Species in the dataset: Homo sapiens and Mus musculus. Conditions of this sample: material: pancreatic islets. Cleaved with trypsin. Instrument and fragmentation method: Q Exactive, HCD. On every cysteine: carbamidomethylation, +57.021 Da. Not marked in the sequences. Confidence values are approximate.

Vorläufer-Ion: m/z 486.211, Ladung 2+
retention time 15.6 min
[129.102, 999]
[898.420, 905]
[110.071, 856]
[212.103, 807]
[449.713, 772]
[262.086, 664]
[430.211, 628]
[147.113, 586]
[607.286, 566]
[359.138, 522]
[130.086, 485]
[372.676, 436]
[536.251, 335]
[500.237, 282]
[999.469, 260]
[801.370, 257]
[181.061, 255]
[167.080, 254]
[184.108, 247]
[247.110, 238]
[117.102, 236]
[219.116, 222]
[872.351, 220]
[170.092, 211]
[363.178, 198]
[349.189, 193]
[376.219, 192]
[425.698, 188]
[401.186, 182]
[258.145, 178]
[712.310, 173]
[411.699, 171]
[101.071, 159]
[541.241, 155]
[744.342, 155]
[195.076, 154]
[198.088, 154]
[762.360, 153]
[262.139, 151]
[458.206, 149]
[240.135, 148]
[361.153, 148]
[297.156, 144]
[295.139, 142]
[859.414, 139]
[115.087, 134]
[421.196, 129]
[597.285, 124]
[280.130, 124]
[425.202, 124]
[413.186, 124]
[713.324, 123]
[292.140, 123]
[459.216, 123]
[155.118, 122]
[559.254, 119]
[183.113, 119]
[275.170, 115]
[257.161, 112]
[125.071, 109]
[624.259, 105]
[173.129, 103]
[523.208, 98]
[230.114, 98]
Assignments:
129.102	y1-H2O
147.113	y1
130.086	y1-NH3
872.351	y7
712.310	y6
262.139	y2
597.285	y5
425.202	y3
Peptide call: VCDATYDK
How sure: 0.90
Modifications: only the fixed ones; Chemical formula: C40H62N10O16S; Explained intensity: 17%; Backbone bonds with an ion: 6 of 7; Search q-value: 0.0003; Protein match: Protein tyrosine phosphatase type IVA 2 (PTP4A2, Q12974); Residues: 45-52; Organism: Homo sapiens; Observed mass: 970.407 Da